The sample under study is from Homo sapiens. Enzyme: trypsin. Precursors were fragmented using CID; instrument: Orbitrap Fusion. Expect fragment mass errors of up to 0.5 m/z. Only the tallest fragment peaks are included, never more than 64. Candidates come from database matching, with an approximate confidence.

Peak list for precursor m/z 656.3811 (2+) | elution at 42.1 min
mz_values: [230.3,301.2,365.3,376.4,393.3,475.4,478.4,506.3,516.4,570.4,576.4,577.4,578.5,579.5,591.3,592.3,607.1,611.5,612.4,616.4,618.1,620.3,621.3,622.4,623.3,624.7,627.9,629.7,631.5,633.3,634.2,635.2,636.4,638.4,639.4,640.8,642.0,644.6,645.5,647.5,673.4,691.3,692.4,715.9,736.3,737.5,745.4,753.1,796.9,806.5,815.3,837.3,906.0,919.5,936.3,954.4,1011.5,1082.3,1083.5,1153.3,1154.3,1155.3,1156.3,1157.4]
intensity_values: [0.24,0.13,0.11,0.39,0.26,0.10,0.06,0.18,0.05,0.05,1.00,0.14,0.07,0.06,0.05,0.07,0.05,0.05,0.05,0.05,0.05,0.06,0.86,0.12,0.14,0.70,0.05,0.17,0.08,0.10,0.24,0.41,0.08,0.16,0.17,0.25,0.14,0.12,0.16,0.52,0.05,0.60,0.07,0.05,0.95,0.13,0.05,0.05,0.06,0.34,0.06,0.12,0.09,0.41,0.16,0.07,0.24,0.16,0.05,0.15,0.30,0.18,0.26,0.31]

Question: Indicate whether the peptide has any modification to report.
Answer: Yes, the peptide has a TMT 6/10/11-plex tag on the N-terminus and a TMT 6/10/11-plex tag on K7.

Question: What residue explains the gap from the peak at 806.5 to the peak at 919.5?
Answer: Observed 113.0, residue mass 113.1, matched to leucine or isoleucine (L/I).

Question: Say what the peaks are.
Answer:
376.4: y1
475.4: y2
576.4: y3
691.3: y4
806.5: y5
919.5: y6
393.3: b1
506.3: b2
621.3: b3
736.3: b4
837.3: b5
936.3: b6
673.4: y4-H2O
365.3: a1
478.4: a2
647.5: parent-H2O 2+
577.4: y3 isotope
622.4: b3 isotope
692.4: y4 isotope

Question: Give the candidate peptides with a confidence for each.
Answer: (tmt)-YIDDTVK(tmt), high, 99%

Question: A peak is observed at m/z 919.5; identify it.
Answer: m/z 919.5: y6, the last 6 residues (IDDTVK), charge 1+.

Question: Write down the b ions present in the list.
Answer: b1, b2, b3, b4, b5 and b6.

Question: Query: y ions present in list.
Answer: y1, y2, y3, y4, y5 and y6.

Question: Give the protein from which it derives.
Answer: PHD finger protein 3 (PHF3, Q92576), residues 818 to 824.